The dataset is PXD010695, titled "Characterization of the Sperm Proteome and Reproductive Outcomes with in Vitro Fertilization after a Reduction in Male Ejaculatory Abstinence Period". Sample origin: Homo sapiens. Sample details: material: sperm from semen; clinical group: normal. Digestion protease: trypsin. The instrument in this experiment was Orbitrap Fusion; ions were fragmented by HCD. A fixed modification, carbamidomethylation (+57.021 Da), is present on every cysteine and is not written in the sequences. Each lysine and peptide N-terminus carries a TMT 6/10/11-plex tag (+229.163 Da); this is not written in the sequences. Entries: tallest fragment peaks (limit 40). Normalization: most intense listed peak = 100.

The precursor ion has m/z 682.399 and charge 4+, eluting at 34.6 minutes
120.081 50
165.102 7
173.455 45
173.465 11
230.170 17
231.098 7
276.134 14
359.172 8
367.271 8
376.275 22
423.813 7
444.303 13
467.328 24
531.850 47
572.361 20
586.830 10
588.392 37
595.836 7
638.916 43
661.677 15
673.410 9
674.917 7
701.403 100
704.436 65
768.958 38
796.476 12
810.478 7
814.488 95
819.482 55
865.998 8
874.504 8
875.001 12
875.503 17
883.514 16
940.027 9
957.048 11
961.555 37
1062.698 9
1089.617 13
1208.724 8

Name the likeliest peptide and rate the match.
TLQEIFQTEMTIESIKK 0.99

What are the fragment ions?
701.403 b4, 814.488 b5, 704.436 y8^2+, 819.482 y10^2+, 120.081 imm. F, 531.850 y5^2+, 638.916 y7^2+, 768.958 y9^2+, 588.392 y6^2+, 961.555 b6, 467.328 y4^2+, 376.275 y1, 572.361 b3, 230.170 whole tag, 875.503 y11-17^2+ M+1, 883.514 y11^2+, 276.134 internal-FQ, 444.303 b2, 1089.617 b7, 875.001 y11-17^2+, 796.476 b5-18, 957.048 y12^2+, 1062.698 y5, 673.410 a4, 367.271 y2^2+, 874.504 y11-18^2+, 810.478 y10-18^2+, 423.813 y3^2+, 231.098 internal-TE

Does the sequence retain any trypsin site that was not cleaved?
1: after K16.

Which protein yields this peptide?
Tektin-3 (TEKT3, Q9BXF9), residues 368 to 384.

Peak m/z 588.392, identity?
m/z 588.392, ion y6^2+, the last 6 residues (IESIKK), charge 2+.